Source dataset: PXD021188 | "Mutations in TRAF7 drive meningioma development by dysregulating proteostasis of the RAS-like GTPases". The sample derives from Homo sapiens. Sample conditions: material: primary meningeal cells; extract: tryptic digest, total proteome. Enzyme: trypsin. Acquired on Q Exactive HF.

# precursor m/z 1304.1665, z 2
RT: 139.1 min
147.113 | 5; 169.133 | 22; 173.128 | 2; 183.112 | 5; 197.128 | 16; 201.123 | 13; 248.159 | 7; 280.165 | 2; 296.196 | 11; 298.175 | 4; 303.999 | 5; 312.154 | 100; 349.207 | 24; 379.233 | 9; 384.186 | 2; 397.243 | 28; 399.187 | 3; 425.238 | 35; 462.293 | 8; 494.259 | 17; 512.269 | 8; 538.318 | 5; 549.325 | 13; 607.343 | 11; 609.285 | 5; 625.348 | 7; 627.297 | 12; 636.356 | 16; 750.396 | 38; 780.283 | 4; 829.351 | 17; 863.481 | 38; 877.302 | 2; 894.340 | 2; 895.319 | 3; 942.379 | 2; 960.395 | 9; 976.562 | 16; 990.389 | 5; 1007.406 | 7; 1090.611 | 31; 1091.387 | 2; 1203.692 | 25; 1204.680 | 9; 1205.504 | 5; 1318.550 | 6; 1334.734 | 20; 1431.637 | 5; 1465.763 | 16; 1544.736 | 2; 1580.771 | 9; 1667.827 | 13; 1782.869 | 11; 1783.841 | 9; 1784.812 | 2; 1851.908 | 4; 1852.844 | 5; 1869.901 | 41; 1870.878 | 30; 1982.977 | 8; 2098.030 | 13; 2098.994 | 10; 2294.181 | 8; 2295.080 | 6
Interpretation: ISIPVDISDSDMMLNIINSSITTK, 0.99
Modified residues: none
Precursor error: +0.1 ppm
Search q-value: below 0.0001
Organism: Homo sapiens
Residues the ladder does not order: I1-S2, I3-V5
Fragment ions:
147.113  y1
169.133  internal-PV-CO
173.128  a2
183.112  b2-H2O
197.128  internal-PV
201.123  b2
248.159  y2
280.165  internal-SIP-H2O
296.196  b3-H2O
298.175  internal-SIP
312.154  internal-PVD
349.207  y3
397.243  internal-SIPV
425.238  internal-IPVD
462.293  y4
512.269  internal-PVDIS
549.325  y5
607.343  b6-H2O
625.348  b6
627.297  internal-PVDISD
636.356  y6
750.396  y7
863.481  y8
976.562  y9
1090.611  y10
1203.692  y11
1334.734  y12
1465.763  y13
1580.771  y14
1667.827  y15
1782.869  y16
1851.908  y17-H2O
1852.844  y17-NH3
1869.901  y17
1982.977  y18
2098.030  y19